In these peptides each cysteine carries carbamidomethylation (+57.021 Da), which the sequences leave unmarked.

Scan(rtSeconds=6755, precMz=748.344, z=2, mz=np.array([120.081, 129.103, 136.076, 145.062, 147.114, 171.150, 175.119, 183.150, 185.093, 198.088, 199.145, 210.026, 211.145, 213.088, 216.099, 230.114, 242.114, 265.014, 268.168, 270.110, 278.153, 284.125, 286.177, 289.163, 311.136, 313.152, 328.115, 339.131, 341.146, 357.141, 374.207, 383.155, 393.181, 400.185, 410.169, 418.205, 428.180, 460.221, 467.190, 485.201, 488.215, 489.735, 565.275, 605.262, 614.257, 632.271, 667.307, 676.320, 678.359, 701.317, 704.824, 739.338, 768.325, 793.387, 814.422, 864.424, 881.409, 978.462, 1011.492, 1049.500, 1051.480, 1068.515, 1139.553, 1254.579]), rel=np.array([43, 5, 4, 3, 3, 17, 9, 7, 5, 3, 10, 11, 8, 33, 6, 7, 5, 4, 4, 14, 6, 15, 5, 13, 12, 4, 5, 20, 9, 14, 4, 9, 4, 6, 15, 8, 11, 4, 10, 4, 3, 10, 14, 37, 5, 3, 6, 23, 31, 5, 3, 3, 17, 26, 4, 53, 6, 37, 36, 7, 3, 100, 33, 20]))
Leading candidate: SGPDAGFADLFENR (99%)
Modified residues: none | Chemical formula: C65H94N18O23 | Calculated mass: 1494.6739 Da | Share of listed intensity explained: 69% | Bonds covered: 13 of 13 | Precursor neutral mass: 1494.673 Da
Peak annotations: immonium F 120.081, b2 145.062, y1 175.119, internal PD-CO 185.093, internal PD 213.088, b3 242.114, internal GPD 270.110, internal PDA 284.125, y2 289.163, b4-H2O 339.131, internal GPDA 341.146, b4 357.141, a5 400.185, b5-H2O 410.169, y3 418.205, b5 428.180, b6-H2O 467.190, b6 485.201, internal PDAGF 488.215, y4 565.275, b7-H2O 614.257, b7 632.271, y12(2+) 676.320, y5 678.359, y13(2+) 704.824, parent-H2O(2+) 739.338, y6 793.387, y7 864.424, y8 1011.492, y9-NH3 1051.480, y9 1068.515, y10 1139.553, y11 1254.579

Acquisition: The proteins were cleaved with trypsin. Spectra were acquired on Q Exactive.